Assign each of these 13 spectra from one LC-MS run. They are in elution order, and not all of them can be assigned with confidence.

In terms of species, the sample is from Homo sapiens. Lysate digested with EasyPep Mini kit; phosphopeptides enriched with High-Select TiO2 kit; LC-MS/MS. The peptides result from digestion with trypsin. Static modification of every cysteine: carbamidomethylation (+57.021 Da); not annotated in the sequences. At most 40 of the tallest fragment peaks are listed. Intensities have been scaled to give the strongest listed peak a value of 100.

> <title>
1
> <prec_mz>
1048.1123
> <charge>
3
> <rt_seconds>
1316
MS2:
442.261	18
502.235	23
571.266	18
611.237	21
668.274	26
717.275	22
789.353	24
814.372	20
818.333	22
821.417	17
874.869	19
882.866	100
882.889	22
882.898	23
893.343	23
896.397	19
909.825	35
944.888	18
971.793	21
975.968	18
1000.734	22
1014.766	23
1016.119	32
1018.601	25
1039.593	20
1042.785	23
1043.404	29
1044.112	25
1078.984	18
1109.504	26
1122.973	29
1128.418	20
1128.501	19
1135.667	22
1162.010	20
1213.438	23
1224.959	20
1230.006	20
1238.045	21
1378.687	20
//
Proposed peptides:
  EELQANGSAPAADKEEPAAAGS(ph)GAAS(ph)PSAAEK	long shot
  EELQANGSAPAADKEEPAAAGSGAAS(ph)PS(ph)AAEK	long shot
  EELQANGS(ph)APAADKEEPAAAGSGAAS(ph)PSAAEK	long shot
  QHPPADSSVTMEDMNEYSNIEEFAEGSK	long shot
Fragment annotation under the best match:
896.397	b18-NH3 2+
975.968	b20 2+
571.266	b5
944.888	y19 2+

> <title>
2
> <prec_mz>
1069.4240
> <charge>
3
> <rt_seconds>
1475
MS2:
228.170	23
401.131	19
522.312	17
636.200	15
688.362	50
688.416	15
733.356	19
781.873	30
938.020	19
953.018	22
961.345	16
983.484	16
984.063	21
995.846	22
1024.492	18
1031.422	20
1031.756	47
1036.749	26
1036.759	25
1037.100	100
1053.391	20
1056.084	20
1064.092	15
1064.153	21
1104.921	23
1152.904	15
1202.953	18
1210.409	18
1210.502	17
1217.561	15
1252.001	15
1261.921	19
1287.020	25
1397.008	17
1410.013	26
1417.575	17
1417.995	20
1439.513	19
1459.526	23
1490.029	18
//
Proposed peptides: unidentified

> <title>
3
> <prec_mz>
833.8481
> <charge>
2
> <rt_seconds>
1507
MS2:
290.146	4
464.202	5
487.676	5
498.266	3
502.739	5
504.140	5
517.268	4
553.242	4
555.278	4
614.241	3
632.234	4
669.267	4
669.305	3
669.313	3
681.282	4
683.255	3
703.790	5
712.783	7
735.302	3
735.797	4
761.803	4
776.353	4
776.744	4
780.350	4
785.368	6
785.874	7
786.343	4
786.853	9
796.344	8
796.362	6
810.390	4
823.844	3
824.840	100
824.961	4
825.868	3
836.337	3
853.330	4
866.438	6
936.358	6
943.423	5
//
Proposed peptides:
  EIY(ph)THFTCATDTK	toss-up
  EIYT(ph)HFTCATDTK	long shot
Positional isomers that this scan does not fully resolve.
Fragment annotation under the best match:
824.840	parent-H2O 2+
796.344	y7
712.783	y11 2+
703.790	y11-H2O 2+
943.423	y8
853.330	b6-H2O
517.268	y5-H2O

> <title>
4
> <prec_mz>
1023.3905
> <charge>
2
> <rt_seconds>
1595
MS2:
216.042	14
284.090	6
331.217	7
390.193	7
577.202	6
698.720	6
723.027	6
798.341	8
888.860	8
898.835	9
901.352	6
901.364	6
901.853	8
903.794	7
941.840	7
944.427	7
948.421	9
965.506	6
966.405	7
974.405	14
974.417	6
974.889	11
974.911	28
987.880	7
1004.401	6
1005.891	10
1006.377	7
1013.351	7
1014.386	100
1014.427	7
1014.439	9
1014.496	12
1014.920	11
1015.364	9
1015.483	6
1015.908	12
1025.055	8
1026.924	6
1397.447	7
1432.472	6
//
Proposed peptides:
  EDHGRGY(ph)FEY(ph)IEENK	toss-up
Fragment annotation:
1014.386	parent-H2O 2+
974.911	parent-H3PO4 2+ isotope
974.405	parent-H3PO4 2+
216.042	immonium Y(ph)
901.853	y13 2+ isotope
390.193	y3
1397.447	b10-NH3
577.202	b9-H2O 2+
698.720	b10-H2O 2+
1004.401	y7
901.352	y13 2+

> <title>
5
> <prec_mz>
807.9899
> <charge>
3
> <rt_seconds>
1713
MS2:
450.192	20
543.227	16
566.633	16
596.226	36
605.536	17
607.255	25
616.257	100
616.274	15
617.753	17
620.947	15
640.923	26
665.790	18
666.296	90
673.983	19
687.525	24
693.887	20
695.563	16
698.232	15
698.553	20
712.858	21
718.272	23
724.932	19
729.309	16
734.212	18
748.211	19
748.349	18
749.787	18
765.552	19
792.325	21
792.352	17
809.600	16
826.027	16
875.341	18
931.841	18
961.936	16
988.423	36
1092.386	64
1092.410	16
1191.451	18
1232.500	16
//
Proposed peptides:
  REDEEESLNEVGY(ph)DDIGGCR	very likely
Organism: Homo sapiens
Fragment annotation:
616.257	b10 2+
1092.386	y9
596.226	y10 2+
988.423	b8
607.255	b10-H2O 2+
792.325	y7
1191.451	y10
875.341	b7
665.790	b11 2+
543.227	b9-NH3 2+

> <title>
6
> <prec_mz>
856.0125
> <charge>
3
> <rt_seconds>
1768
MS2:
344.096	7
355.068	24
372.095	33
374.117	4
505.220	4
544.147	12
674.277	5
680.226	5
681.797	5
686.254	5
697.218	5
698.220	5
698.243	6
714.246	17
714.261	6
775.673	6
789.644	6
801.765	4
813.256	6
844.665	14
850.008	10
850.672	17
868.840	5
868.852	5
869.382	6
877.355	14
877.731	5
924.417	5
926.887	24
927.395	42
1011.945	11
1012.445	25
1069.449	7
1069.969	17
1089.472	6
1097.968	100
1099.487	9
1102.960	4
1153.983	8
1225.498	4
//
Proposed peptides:
  Y(ph)QGDGIVEDEEETMENNEEKK	very likely
Organism: Homo sapiens
Fragment annotation:
1097.968	y19 2+
927.395	y15 2+ isotope
372.095	b2
1012.445	y17 2+ isotope
355.068	b2-NH3
926.887	y15 2+
714.246	b6
877.355	y14 2+
544.147	b4
1011.945	y17 2+
850.008	parent-H2O 3+
1069.449	y18 2+
344.096	a2
868.840	y14-NH3 2+
681.797	y11-H2O 2+
697.218	b6-NH3
686.254	a6
374.117	int EDE

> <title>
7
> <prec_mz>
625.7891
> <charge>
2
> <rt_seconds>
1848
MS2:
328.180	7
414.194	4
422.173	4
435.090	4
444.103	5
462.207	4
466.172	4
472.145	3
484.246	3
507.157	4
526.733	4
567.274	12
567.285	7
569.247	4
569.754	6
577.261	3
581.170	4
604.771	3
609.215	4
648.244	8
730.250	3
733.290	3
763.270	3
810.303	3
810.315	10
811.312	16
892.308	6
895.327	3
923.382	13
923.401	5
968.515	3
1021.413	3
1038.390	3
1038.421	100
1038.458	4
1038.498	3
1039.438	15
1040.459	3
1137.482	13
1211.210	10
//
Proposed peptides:
  LVDLY(ph)YQEK	very likely
Organism: Homo sapiens
Fragment annotation:
1038.421	y7
1137.482	y8
923.382	y6
567.274	y4
648.244	int LY(ph)YQ
328.180	b3
462.207	y6 2+
569.247	y8 2+
810.303	y5
472.145	int DLY(ph)

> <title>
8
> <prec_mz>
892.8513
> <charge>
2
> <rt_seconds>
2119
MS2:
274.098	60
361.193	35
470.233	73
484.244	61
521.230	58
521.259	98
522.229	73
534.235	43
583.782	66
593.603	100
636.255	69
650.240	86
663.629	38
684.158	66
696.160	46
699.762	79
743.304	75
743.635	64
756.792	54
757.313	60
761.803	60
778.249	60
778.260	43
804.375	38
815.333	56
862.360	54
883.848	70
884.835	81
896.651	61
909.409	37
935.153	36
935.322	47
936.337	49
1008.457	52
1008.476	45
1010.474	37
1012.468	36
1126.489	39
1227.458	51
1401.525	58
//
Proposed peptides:
  GTDIM(ox)Y(ph)TGTLDCWR	very likely
Organism: Homo sapiens
Fragment annotation:
699.762	y10 2+
883.848	parent-H2O 2+
636.255	y4
274.098	b3
521.230	y3
1008.457	y8
935.322	b8
361.193	y2

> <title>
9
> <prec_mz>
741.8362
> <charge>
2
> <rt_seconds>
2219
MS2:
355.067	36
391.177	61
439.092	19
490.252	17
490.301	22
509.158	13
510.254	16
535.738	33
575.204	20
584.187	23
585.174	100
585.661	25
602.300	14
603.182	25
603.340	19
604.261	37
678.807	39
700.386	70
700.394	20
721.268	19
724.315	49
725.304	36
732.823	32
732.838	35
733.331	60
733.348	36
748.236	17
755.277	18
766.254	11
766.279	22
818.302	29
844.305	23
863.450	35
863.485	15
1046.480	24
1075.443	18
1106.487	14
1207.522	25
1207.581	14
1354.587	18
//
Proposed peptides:
  QFTY(ph)YPLVEDK	near certain
Organism: Homo sapiens
Fragment annotation:
700.386	y6
391.177	y3
733.331	parent-NH3 2+
604.261	y9 2+
863.450	y7
732.823	parent-H2O 2+
603.182	b4-NH3
1207.522	y9
603.340	y5
1354.587	y10
1075.443	b8-NH3
490.252	y4
1106.487	y8
766.254	b5-NH3

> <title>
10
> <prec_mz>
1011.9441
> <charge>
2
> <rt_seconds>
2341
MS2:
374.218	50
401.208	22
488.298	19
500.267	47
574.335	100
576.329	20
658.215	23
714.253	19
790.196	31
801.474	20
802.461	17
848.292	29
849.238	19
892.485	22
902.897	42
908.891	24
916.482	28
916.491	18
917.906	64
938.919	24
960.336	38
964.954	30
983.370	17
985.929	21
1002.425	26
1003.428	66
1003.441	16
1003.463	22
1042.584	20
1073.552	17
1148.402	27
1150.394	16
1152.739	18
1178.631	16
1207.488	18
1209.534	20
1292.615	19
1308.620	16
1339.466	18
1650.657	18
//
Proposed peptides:
  TSIDAY(ph)DNFDNISLAQR	likely
Fragment annotation:
574.335	y5
1003.428	parent-NH3 2+
917.906	y15 2+
374.218	y3
960.336	b8
916.482	y8
908.891	y15-H2O 2+
1292.615	y11

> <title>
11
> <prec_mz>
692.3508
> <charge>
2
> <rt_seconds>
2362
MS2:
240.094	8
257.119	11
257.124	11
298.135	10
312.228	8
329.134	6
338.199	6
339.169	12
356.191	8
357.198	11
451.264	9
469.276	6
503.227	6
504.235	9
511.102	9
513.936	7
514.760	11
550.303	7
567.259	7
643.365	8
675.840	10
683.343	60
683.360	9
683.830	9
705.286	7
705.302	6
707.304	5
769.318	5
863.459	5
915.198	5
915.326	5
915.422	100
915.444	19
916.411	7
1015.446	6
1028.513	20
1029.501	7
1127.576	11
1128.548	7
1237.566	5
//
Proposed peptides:
  QQVLPLDSIY(ph)K	near certain
Organism: Homo sapiens
Fragment annotation:
915.422	y7
683.343	parent-H2O 2+
1028.513	y8
339.169	b3-NH3
257.124	b2
514.760	y8 2+
1127.576	y9
683.830	parent-NH3 2+
451.264	b4-H2O
643.365	parent-H3PO4 2+
356.191	b3
705.286	y5
469.276	b4
503.227	y3
769.318	int PLDSIY(ph)
863.459	b8-H2O

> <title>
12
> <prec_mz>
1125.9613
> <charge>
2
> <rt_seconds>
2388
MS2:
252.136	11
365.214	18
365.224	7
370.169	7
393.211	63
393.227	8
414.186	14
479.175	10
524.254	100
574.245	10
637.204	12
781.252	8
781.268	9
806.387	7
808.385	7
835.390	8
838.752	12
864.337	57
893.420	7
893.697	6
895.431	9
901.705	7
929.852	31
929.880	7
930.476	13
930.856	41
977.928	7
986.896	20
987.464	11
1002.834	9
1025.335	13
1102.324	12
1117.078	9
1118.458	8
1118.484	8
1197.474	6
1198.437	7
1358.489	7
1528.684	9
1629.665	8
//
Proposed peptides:
  (pyro)-QPAIMPGQSYGLEDGSCSY(ph)K	very likely
  (pyro)-QPAIMPGQSYGLEDGSCS(ph)YK	long shot
Positional isomers that this scan does not fully resolve.
Organism: Homo sapiens
Fragment annotation under the best match:
524.254	b5
393.211	b4
864.337	y15 2+
929.852	y16 2+
1025.335	y8
637.204	y4
252.136	a3
781.252	y6
1358.489	y11
806.387	b8
893.420	b9
370.169	int PGQS

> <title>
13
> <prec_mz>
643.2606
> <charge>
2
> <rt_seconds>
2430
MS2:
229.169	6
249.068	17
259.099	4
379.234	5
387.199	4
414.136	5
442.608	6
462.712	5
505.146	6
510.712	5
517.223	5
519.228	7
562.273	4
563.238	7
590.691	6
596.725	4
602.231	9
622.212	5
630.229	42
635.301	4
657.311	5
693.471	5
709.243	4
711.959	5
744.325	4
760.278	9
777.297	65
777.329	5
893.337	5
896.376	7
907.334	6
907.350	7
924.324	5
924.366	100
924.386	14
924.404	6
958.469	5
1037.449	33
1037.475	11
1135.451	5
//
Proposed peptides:
  KSGNY(ph)FFLDD	near certain
Organism: Homo sapiens
Fragment annotation:
924.366	b7
777.297	b6
630.229	b5
1037.449	b8
602.231	a5
760.278	b6-NH3
896.376	a7
519.228	b8 2+
907.334	b7-NH3
505.146	int NY(ph)F
510.712	b8-NH3 2+
1135.451	b9-NH3
387.199	b4